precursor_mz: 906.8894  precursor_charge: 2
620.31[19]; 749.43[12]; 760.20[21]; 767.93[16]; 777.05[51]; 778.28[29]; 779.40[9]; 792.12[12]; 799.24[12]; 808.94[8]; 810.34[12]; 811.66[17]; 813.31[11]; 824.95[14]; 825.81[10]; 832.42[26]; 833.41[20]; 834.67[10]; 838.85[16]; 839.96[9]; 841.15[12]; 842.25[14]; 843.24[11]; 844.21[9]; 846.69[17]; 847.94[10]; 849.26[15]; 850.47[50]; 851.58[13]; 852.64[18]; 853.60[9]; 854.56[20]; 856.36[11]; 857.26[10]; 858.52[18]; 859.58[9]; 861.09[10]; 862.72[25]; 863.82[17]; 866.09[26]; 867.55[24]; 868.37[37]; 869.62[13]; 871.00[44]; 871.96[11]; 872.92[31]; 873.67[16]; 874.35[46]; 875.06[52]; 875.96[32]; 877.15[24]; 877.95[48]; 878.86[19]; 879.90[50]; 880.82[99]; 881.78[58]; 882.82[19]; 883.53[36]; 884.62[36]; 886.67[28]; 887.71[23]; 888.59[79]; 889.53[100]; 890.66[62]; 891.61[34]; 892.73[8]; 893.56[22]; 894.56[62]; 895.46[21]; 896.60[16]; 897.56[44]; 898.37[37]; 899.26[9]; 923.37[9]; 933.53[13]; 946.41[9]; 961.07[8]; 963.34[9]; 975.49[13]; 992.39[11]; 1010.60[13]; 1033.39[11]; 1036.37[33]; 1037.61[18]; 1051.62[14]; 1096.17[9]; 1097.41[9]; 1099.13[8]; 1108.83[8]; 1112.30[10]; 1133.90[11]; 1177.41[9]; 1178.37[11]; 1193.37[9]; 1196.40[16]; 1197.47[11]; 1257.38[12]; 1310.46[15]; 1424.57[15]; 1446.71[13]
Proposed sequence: LFQNNC[Carbamidomethyl]GETEQDTEK
Posterior probability: 99%
Modified residues: carbamidomethylation on C6
Precursor error: +0.6 ppm
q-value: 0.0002
From protein: Endonuclease domain containing 1 (ENDOD1, F6RVV9)
Position in protein: 264-278
Organism: Equus caballus
Neutral mass: 1811.764 Da
Order not shown by the fragments: L1-Q3, G7-E8, T9-E10, Q11-K15
Assignments: y5 = 620.31; y6 or a6 = 749.43; b6-NH3 = 760.20; y13++ or b6 = 777.05; y7 or y14++ = 850.47; parent-H2O++ = 897.56; b8 = 963.34; y9 = 1036.37; b10 = 1193.37; y10 = 1196.40; y10 13C = 1197.47; y11 = 1310.46; y12 = 1424.57

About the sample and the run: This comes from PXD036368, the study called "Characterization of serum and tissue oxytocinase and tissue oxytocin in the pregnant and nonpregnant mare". The biological material was derived from Equus caballus. Proteins were proteolysed with trypsin. The instrument used was Orbitrap Fusion. Fragment m/z values are accurate only to about 0.5.